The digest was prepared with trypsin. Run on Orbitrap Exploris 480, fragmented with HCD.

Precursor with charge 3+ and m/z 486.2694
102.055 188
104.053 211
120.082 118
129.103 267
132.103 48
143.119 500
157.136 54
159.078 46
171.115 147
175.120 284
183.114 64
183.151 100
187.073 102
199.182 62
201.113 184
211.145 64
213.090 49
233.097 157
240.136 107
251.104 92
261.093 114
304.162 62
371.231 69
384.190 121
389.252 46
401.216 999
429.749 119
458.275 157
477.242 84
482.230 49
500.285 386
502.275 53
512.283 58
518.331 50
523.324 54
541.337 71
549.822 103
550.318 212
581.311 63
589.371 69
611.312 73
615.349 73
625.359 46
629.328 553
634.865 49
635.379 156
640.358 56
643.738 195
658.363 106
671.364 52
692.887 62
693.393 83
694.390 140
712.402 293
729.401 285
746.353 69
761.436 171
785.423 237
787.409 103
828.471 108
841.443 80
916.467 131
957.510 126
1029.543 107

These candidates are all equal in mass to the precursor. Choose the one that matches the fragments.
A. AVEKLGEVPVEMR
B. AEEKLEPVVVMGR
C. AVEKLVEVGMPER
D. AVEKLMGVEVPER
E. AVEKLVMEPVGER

D - AVEKLMGVEVPER. The b and y ions that match come to 5 for A, 2 for B, 8 for C, 14 for D and 6 for E.

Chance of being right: 0.99
Marked peaks:
  102.06 immonium E
  104.05 immonium M
  143.12 a2
  171.12 b2
  175.12 y1
  201.11 y3^2
  304.16 y2
  371.23 int EKL
  384.19 y3-NH3
  401.22 y3
  500.29 y4
  502.28 int EKLM
  523.32 b5-H2O
  541.34 b5
  611.31 y5-H2O
  629.33 y5
  729.40 b7
  785.42 y7
  828.47 b8
  916.47 y8
  957.51 b9
  1029.54 y9